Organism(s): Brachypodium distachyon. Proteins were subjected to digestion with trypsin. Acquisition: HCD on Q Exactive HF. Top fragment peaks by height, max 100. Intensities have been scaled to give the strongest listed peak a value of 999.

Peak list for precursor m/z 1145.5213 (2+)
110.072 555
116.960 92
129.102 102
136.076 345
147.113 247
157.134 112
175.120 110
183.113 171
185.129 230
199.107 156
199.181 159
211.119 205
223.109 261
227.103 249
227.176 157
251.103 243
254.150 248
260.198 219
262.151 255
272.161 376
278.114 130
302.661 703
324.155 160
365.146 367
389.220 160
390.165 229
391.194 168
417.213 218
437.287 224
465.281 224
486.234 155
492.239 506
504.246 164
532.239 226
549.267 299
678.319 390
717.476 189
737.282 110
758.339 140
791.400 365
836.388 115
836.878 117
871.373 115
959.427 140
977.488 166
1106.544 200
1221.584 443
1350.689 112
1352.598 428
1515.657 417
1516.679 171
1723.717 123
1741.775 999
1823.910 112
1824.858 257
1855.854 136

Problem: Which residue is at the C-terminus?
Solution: Arginine (R).

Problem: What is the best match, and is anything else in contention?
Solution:
1. LASYNPEYMDESVLWTESR - 0.99

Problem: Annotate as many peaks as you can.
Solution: 175.120 = y1, 262.151 = y2, 391.194 = y3, 492.239 = y4, 678.319 = y5, 791.400 = y6, 977.488 = y8, 1106.544 = y9, 1221.584 = y10, 1352.598 = y11, 1515.657 = y12, 758.339 = y12^2+, 1741.775 = y14, 1855.854 = y15, 185.129 = b2, 272.161 = b3, 549.267 = b5, 254.150 = b3-H2O, 417.213 = b4-H2O, 532.239 = b5-NH3, 157.134 = a2, 199.107 = internal-PE-CO, 223.109 = internal-SY-CO, 227.103 = internal-PE, 251.103 = internal-SY, 278.114 = internal-YN, 365.146 = internal-SYN, 390.165 = internal-PEY, 136.076 = imm(Y)

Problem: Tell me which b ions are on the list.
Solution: b2, b3 and b5.

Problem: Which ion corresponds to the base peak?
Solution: Identity of m/z 1741.775: y14 - the last 14 residues (PEYMDESVLWTESR), charge 1+.